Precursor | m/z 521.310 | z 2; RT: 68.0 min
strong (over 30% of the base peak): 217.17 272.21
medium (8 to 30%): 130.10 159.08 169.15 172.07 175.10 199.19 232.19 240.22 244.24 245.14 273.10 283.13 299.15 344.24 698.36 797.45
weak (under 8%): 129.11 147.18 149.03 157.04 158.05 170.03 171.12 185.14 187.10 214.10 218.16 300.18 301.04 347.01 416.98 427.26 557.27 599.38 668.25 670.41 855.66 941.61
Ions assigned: 175.10 = y1 +R, 272.21 = y2 +P, 599.38 = y5 +LVD, 698.36 = y6 +V, 797.45 = y7 +V, 245.14 = b2 +MI, 344.24 = b3 +V, 157.04 = y1-H2O, 217.17 = a2
Sequence: MIVVLVDPR
Match probability: 0.99
Modifications: none | Monoisotopic mass: 1040.6052 Da | Cleavages seen: 5 of 8 | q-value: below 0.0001 | Protein: Nucleoside triphosphate pyrophosphohydrolase (mazG, A0R3C4) | Location: 1-9

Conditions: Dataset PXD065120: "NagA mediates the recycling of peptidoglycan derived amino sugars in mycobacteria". Organism: Mycolicibacterium smegmatis. The sample: material: whole cells; medium: Middlebrook 7H9; time: mid-exponential phase (OD600 0.8); genotype: wild type. Digestion enzyme: trypsin. The instrument used was Orbitrap Fusion. Fragments were measured at unit resolution, so match them within 0.5 m/z.